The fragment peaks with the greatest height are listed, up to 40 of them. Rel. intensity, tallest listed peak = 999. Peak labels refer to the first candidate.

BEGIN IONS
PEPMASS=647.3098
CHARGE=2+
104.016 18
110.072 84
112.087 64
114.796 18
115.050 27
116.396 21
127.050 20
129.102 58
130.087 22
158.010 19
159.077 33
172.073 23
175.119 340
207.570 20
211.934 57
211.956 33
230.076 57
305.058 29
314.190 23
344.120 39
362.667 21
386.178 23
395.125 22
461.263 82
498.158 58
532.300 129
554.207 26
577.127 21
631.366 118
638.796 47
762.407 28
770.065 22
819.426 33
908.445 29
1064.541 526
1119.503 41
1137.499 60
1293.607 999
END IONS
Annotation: 175.12 -> y1+, 1064.54 -> y10+, 115.05 -> b2+, 230.08 -> b3+, 344.12 -> b5+, 1119.50 -> b12+, 314.19 -> y2-NH3+, 461.26 -> y3-NH3+, 532.30 -> y4-NH3+, 631.37 -> y5-NH3+, 762.41 -> y6-NH3+, 819.43 -> y7-NH3+, 498.16 -> b7-NH3+, 638.80 -> prec-NH3++, 1293.61 -> prec+, 172.07 -> internal GN, 112.09 -> imm. R-NH3
Rank 1: GGDGGNGMVAFRR
Assignment confidence: 90%
Modified residues: none
Molecular formula: C52H84N20O17S
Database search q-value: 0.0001
Protein match: GTPase Obg (obg, P20964)
Protein positions: 12-24
Residues whose order the peaks leave open: N6-R12

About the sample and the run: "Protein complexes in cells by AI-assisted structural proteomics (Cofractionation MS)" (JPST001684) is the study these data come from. Species of origin: Bacillus subtilis subsp. subtilis str. 168. Sample details: strain: 168. The digest was prepared with trypsin. Instrument = Q Exactive.